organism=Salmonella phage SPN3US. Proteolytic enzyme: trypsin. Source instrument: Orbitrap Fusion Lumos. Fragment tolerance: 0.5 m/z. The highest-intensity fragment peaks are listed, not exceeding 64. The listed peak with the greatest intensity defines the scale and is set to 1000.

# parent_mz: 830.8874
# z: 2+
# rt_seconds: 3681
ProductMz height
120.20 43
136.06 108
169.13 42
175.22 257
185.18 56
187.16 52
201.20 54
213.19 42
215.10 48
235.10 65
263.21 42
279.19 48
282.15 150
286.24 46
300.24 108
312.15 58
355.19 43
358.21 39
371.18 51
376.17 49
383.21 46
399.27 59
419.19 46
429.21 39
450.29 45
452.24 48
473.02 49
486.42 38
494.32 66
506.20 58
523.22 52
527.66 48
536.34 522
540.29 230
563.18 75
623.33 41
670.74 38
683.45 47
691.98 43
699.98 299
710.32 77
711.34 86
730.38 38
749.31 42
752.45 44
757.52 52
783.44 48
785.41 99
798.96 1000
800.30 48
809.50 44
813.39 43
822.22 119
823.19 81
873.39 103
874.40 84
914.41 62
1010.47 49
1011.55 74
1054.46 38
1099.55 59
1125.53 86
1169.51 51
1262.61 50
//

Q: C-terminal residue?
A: Residue: arginine (R).

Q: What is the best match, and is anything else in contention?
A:
- M(ox)DLVDYREETFAR | 0.99

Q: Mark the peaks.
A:
175.22: y1 +R
494.32: y4 +TFA
623.33: y5 +E
752.45: y6 +E
536.34: y8^2 +YR
699.98: y11^2 +LVD
757.52: y12^2 +D
263.21: b2 +M(ox)D
1054.46: y8-17
1169.51: y9-17
358.21: b3-18
235.10: a2
1010.47: a8
822.22: precursor-18^2
136.06: Imm-Y

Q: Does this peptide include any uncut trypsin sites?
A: 1 skipped, after R7.

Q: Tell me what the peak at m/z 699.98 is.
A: Assignment for m/z 699.98: y11^2, i.e. the last 11 residues (LVDYREETFAR), charge 2+.